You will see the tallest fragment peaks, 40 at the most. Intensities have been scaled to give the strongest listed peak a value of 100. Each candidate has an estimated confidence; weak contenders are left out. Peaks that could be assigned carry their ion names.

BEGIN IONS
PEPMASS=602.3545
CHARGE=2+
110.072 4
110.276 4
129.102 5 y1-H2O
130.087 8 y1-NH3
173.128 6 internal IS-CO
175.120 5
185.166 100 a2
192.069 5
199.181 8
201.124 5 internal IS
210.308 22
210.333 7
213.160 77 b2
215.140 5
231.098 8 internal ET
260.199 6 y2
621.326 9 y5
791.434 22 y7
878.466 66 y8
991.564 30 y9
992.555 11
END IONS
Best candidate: VLISGIETMIK
Posterior probability: 0.99
Lower-ranked matches: none
Precursor mass error: +0.0 ppm
Bond coverage: 5 of 10
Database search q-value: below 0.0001
Organism: Bacillus subtilis

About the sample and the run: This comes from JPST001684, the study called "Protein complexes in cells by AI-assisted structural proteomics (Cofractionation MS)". In terms of species, the sample is from Bacillus subtilis subsp. subtilis str. 168. The sample: strain: 168. The proteins were cleaved with trypsin. Instrument: Q Exactive.